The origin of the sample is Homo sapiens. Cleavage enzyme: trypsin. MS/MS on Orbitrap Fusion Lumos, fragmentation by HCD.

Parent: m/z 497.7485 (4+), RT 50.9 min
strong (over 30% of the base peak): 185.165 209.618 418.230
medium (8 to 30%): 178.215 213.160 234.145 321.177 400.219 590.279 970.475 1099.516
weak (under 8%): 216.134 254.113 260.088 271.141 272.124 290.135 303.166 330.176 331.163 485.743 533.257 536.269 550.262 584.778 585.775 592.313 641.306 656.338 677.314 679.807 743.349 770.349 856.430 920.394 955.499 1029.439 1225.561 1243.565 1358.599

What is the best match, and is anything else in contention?
VLSK[GG]EFHLNESGDPSSK (confident)

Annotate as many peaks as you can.
* 185.165 = a2
* 209.618 = y4++
* 213.160 = b2
* 216.134 = y2-H2O
* 234.145 = y2
* 254.113 = internal PSS-H2O
* 260.088 = internal SGD
* 272.124 = internal PSS
* 303.166 = y3-H2O
* 321.177 = y3
* 330.176 = internal SK[GG]
* 400.219 = y4-H2O
* 418.230 = y4
* 533.257 = y5
* 585.775 = y11++
* 590.279 = y6
* 656.338 = b10++
* 677.314 = y7
* 920.394 = y9
* 955.499 = b7

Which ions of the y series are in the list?
y2, y3, y4, y5, y6, y7, y9 and y11.